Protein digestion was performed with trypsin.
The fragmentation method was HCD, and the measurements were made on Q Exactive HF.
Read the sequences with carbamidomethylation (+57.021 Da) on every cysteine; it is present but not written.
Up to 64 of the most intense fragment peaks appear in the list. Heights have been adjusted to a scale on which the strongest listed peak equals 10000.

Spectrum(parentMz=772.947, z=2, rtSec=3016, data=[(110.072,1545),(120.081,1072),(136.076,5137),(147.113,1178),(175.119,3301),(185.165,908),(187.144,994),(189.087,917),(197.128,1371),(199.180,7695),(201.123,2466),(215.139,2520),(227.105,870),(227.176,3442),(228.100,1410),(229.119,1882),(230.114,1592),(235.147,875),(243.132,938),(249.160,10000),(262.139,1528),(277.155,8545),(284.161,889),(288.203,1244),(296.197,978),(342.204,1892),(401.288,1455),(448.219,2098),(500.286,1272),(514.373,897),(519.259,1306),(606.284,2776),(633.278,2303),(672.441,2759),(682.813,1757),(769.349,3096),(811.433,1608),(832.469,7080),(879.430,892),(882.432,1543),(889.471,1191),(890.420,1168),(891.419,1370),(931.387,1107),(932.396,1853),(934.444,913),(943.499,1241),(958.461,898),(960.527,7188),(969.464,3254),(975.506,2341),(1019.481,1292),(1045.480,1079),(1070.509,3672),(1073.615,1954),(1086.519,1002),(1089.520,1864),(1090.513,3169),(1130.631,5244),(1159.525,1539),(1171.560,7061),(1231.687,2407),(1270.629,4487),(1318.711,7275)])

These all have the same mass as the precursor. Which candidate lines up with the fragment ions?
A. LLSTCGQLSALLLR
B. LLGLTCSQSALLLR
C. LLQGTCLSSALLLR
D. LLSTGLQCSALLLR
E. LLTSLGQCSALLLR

Which one? D, LLSTGLQCSALLLR. Matching the b and y ions to the spectrum gives 9 for A, 7 for B, 7 for C, 12 for D and 10 for E.

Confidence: 99%
Assignments:
y1 175.119
a2 199.180
b2 227.176
y2 288.203
b3-18 296.197
y3 401.288
y4 514.373
y6 672.441
y7 832.469
y8-17 943.499
y8 960.527
y9 1073.615
y10 1130.631
y11 1231.687
y12 1318.711
Probably co-isolated: LYVTTSLYSAWDK (2+, m/z 773.89): y1 147.113, y2 262.139, b2 277.155, y3 448.219, y4 519.259, y5 606.284, y6 769.349, y7 882.432, y8 969.464, y9 1070.509, y10 1171.560, y11 1270.629